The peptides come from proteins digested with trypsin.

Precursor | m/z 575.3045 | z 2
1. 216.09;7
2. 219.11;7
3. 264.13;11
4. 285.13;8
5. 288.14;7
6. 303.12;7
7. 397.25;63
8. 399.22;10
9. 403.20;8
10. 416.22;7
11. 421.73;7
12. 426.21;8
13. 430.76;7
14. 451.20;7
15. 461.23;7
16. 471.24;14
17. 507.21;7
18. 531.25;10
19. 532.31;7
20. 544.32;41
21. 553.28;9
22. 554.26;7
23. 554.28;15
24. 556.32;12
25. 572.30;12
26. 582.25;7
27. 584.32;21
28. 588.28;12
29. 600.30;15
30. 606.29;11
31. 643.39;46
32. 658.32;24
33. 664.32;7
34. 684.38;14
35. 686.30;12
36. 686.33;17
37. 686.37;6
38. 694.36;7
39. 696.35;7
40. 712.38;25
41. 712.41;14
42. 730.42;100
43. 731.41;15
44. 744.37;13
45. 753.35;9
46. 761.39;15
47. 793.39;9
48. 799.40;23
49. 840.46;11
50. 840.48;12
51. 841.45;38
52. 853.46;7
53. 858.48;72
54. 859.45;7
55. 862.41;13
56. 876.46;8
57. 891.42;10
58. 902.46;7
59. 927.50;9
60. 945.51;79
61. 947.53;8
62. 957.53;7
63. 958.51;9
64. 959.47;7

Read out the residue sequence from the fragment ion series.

A neutral mass of 1148.594 Da follows from the precursor at m/z 575.3045 with charge 2+.

The y series goes from the C-terminus, and its starting value is water plus a proton (19.018):
y(n) 397.25: +378.23 = an unread stretch
y(n) 544.32: +147.07 = F
y(n) 643.39: +99.07 = V
y(n) 730.42: +87.03 = S
y(n) 858.48: +128.06 = Q
y(n) 945.51: +87.03 = S
Last y ion to whole peptide (MH+): 204.09 = F with the terminal +57.02

b ions in order from the N-terminus, measured from a proton (1.007):
b(n) 507.21: +506.20 = an unread stretch
b(n) 606.29: +99.08 = V
b(n) 753.35: +147.06 = F
How far from the last b ion to MH+ minus water? 378.24 = an unread stretch

Reading, N- to C-terminus: [Carbamidomethyl]-FSQSVF[378.23] (unresolved stretches are given as masses).

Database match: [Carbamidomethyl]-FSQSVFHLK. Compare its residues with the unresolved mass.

HLK weighs 378.238, for the gap of 378.23.
Peptide mass: 1148.598 Da (calculated).

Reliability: 90%
Fragment annotation: 397.25 is y3; 471.24 is internal-SVFH; 507.21 is b4; 544.32 is y4; 588.28 is b5-H2O; 606.29 is b5; 643.39 is y5; 712.41 is y6-H2O; 730.42 is y6; 753.35 is b6; 840.46 is y7-H2O; 841.45 is y7-NH3; 858.48 is y7; 927.50 is y8-H2O; 945.51 is y8